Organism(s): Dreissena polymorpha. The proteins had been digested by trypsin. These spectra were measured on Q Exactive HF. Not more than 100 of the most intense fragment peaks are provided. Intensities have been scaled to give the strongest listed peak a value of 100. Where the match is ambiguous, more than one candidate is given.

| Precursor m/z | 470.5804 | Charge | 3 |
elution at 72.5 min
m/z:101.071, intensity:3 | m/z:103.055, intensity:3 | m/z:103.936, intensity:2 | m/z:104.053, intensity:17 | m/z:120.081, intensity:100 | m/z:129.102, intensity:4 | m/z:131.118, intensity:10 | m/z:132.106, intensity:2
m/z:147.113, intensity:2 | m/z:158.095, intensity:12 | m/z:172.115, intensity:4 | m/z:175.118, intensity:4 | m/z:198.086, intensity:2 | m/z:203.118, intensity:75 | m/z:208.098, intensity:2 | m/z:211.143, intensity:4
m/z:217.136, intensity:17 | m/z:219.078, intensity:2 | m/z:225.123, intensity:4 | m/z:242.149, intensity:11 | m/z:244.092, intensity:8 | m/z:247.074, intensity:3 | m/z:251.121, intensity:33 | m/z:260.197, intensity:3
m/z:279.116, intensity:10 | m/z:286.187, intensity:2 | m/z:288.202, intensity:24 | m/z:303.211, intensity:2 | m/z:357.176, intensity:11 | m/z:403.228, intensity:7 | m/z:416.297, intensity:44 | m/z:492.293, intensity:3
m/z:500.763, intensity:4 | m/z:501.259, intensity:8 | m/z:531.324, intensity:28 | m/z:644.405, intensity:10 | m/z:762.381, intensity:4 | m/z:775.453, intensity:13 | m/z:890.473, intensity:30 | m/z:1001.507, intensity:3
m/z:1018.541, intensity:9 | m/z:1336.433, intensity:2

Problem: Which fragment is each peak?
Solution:
* 147.113 = y1 +K
* 303.211 = y2 +R
* 416.297 = y3 +L
* 531.324 = y4 +D
* 644.405 = y5 +I
* 775.453 = y6 +M
* 890.473 = y7 +D
* 1018.541 = y8 +Q
* 279.116 = b2 +FM
* 129.102 = y1-18
* 286.187 = y2-17
* 1001.507 = y8-17
* 500.763 = y8-18(2+)
* 501.259 = y8-17(2+)
* 251.121 = a2
* 219.078 = int. DM-28
* 242.149 = int. LQ
* 244.092 = int. QD
* 247.074 = int. DM
* 357.176 = int. LQD
* 101.071 = imm. Q
* 104.053 = imm. M
* 120.081 = imm. F

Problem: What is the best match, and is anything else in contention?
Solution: FMLQDMIDLRK [0.99]

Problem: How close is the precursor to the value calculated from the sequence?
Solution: Referenced to the computed m/z of 470.5808, the error is -0.9 ppm.

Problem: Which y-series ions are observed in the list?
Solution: y1, y2, y3, y4, y5, y6, y7 and y8.

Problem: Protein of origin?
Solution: Uncharacterized protein (DPMN_123942, A0A9D4JS11), residues 959 to 969.

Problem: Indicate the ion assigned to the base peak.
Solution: m/z 120.081 is labelled imm. F, which refers to the immonium ion of phenylalanine.